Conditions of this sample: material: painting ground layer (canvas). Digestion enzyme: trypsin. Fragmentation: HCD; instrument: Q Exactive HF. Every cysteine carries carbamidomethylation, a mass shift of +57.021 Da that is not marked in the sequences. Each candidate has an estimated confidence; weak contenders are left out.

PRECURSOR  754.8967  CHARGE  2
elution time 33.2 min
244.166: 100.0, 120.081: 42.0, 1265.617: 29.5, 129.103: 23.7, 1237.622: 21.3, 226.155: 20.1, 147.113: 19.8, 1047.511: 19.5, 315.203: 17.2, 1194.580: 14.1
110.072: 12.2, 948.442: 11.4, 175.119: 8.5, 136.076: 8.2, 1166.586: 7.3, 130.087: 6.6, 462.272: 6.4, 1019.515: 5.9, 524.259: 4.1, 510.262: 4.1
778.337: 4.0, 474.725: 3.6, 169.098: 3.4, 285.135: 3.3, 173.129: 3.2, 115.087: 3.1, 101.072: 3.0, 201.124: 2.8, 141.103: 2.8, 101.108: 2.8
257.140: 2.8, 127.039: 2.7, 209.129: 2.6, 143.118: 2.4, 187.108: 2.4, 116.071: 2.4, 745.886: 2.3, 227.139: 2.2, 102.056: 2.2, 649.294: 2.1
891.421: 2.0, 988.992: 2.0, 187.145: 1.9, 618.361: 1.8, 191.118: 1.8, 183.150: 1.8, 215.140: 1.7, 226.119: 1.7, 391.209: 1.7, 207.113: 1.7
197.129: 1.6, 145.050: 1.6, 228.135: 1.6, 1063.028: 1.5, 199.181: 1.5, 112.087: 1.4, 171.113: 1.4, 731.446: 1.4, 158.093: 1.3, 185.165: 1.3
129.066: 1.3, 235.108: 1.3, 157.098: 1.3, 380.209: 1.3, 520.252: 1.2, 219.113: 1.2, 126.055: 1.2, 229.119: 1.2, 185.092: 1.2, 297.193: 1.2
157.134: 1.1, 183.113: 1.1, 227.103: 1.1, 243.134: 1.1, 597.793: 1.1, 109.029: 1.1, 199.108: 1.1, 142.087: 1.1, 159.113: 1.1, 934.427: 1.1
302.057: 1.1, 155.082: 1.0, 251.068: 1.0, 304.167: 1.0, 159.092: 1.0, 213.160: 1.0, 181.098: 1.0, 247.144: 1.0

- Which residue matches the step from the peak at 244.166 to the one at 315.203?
  The interval measures 71.037 and matches alanine (A), residue mass 71.037.

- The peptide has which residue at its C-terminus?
  K, that is, lysine.

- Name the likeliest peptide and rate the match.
  1. FSREEELGVFAPK 99%

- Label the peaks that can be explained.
  imm K 101.108, imm E 102.056, imm R-NH3 112.087, imm F 120.081, y1-H2O+ 129.103, y1-NH3+ 130.087, internal AP-CO 141.103, internal LG-CO 143.118, y1+ 147.113, internal GV 157.098, internal AP 169.098, internal LG 171.113, internal FA-CO 191.118, a2+ 207.113, internal EL-CO 215.140, internal FA 219.113, y2-H2O+ 226.155, y2-NH3+ 227.139, b2+ 235.108, internal EL 243.134, y2+ 244.166, internal VF 247.144, y3-H2O+ 297.193, internal GVF 304.167, y3+ 315.203, b3+ 391.209, y4+ 462.272, b8++ 474.725, b4+ 520.252, b9++ 524.259, b10++ 597.793, y6+ 618.361, b5+ 649.294, y7+ 731.446, parent-H2O++ 745.886, b6+ 778.337, b7+ 891.421, b8+ 948.442, a9+ 1019.515, b9+ 1047.511, a10+ 1166.586, b10+ 1194.580, a11+ 1237.622, b11+ 1265.617

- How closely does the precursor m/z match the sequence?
  Compared with the calculated m/z (754.8908), the error amounts to +7.8 ppm.

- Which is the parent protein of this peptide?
  Triticin (B2CGM5, Triticum aestivum), residues 548 to 560; it is shared, with other genes numbering 3.

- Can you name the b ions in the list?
  b2, b3, b4, b5, b6, b7, b8, b9, b10 and b11.